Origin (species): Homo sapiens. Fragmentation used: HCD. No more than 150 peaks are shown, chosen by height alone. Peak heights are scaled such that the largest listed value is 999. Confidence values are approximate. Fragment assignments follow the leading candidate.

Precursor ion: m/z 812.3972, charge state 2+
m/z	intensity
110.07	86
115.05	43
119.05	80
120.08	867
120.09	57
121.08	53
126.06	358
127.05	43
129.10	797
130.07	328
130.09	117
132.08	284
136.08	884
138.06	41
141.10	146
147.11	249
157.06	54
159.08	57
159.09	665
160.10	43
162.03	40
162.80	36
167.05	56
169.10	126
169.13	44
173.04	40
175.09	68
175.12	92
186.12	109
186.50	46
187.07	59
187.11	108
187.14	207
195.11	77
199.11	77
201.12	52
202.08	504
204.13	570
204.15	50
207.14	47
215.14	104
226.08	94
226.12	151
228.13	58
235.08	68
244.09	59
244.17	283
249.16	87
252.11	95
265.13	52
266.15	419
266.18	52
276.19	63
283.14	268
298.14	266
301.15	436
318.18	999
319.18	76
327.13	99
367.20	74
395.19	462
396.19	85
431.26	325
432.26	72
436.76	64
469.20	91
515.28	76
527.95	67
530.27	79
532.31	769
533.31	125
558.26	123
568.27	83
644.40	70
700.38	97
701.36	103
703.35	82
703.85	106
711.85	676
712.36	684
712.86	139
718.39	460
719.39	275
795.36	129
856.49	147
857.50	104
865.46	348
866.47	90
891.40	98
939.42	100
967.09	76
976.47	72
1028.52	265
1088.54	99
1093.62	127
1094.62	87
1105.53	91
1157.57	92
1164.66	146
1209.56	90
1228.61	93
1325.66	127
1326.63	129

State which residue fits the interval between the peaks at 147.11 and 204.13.
Measured gap 57.02 versus residue mass 57.02: a match to glycine (G).

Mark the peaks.
147.11 -> y(1), 204.13 -> y(2), 318.18 -> y(3), 431.26 -> y(4), 532.31 -> y(5), 718.39 -> y(6), 865.46 -> y(7), 1028.52 -> y(8), 1157.57 -> y(9), 1325.66 -> y(11), 711.85 -> y(12)(2+), 202.08 -> b(2), 129.10 -> y(1)-H2O, 130.09 -> y(1)-NH3, 186.12 -> y(2)-H2O, 187.11 -> y(2)-NH3, 301.15 -> y(3)-NH3, 515.28 -> y(5)-NH3, 700.38 -> y(6)-H2O, 701.36 -> y(6)-NH3, 703.35 -> y(12)-NH3(2+), 141.10 -> int(PA-CO), 169.10 -> int(PA), 187.14 -> int(TI-CO), 195.11 -> int(PP), 215.14 -> int(TI), 228.13 -> int(IN), 266.15 -> int(PPA), 298.14 -> int(PAE), 395.19 -> int(PPAE), 558.26 -> int(PPAEY), 120.08 -> imm(F), 136.08 -> imm(Y), 159.09 -> imm(W), 121.08 -> imm(F) iso1, 160.10 -> imm(W) iso1, 319.18 -> y(3) iso1, 396.19 -> int(PPAE) iso1, 432.26 -> y(4) iso1, 533.31 -> y(5) iso1, 703.85 -> y(12)-NH3(2+) iso1, 712.36 -> y(12)(2+) iso1, 712.86 -> y(12)(2+) iso2, 719.39 -> y(6) iso1, 866.47 -> y(7) iso1

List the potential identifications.
- SNPPAEYFWTINGK	99%

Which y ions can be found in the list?
y1, y2, y3, y4, y5, y6, y7, y8, y9, y11 and y12.

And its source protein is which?
Pregnancy-specific beta-1-glycoprotein 5 (PSG5, Q15238), residues 265 to 278 (not unique: other genes encoding it, 1).

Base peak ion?
At m/z 318.18 the ion is y(3), which denotes the last 3 residues (NGK), charge 1+.

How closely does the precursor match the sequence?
+4.3 ppm, based on a calculated m/z of 812.3937.